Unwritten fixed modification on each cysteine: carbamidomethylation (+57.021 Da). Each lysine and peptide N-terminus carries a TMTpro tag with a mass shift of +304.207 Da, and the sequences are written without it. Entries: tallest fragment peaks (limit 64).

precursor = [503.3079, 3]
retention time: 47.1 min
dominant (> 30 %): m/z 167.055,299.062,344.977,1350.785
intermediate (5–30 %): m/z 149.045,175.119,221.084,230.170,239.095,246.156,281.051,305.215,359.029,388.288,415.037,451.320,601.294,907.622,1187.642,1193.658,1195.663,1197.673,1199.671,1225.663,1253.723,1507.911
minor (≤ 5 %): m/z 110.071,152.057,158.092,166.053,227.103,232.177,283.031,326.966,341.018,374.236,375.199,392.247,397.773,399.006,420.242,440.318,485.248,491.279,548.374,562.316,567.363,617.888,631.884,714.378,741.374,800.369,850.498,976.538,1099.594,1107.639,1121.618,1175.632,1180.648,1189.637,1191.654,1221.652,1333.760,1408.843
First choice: GKLPEEAR, probability 0.90
Modifications: only the fixed ones | Cleavages seen: 5 of 7 | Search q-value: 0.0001 | Observed mass: 1506.902 Da | Order not fixed by the main ion series: G1-K2, P4-E5
Annotation: y1 +R at 175.119; y2 +A at 246.156; y3 +E at 375.199; y5 +PE at 601.294; y6 +L at 714.378; b2^2 +GK at 397.773; b3 +L at 907.622; b5^2 +PE at 567.363; b6^2 +E at 631.884; y1-NH3 at 158.092; p at 1507.911; whole tag at 305.215

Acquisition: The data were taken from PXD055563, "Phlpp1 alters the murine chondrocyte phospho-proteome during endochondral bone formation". The sample analysed here came from Mus musculus. Sample conditions: material: chondrocytes; extract: phosphopeptide enriched (Fe-NTA); fraction: 05. Peptides were generated by digestion with trypsin. MS/MS acquired on Orbitrap Fusion Lumos.